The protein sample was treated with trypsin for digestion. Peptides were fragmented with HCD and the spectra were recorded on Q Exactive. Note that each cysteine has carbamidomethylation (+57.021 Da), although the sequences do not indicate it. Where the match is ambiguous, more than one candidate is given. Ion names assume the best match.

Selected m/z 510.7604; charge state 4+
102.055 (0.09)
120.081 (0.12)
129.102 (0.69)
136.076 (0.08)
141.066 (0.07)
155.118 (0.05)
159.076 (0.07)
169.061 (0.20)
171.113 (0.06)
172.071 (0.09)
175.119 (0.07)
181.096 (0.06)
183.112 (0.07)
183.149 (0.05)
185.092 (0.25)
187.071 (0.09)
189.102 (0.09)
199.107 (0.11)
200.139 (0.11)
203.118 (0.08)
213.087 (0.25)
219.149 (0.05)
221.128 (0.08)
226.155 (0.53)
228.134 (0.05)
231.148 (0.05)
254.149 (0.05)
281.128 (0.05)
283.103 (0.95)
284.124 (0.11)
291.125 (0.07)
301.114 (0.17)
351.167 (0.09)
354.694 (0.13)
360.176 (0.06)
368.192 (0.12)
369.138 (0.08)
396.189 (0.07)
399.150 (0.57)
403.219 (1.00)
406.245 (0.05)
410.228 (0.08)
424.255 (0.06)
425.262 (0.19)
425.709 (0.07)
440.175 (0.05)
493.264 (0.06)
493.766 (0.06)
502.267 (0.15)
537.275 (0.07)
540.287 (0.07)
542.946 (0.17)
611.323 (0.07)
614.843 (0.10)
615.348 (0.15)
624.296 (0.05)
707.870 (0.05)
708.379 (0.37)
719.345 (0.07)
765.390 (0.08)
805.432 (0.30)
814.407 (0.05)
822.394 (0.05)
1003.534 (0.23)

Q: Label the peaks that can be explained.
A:
- 175.119: y1
- 425.262: y3
- 540.287: y4
- 611.323: y5
- 708.379: y6
- 354.694: y6^2
- 805.432: y7
- 403.219: y7^2
- 1003.534: y9
- 502.267: y9^2
- 614.843: y11^2
- 410.228: y11^3
- 707.870: y13^2
- 765.390: y14^2
- 542.946: y15^3
- 187.071: b2
- 301.114: b3
- 493.264: y9-H2O^2
- 169.061: b2-H2O
- 283.103: b3-H2O
- 396.189: b4-H2O
- 102.055: a1
- 159.076: a2
- 171.113: int PT-CO
- 172.071: int GN
- 181.096: int PT-H2O
- 185.092: int PD-CO
- 199.107: int PT
- 200.139: int NL-CO
- 213.087: int PD
- 226.155: int PK
- 228.134: int NL
- 284.124: int PDA
- 399.150: int PDAD
- 424.255: int PKPT
- 624.296: int PDADPK
- 493.766: y9-H2O^2 13C
- 615.348: y11^2 13C

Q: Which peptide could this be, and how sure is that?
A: EGNLPDADPKPTPPADHLR (high, 99%)

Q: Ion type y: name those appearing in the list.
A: y1, y3, y4, y5, y6, y7, y9, y11, y13, y14 and y15.

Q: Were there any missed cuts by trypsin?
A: No missed sites.

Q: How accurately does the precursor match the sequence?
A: We calculate m/z 510.7591, so the error is +2.6 ppm.

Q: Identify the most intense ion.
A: The identity of the m/z 403.219 peak is y7^2: the last 7 residues (PPADHLR), charge 2+.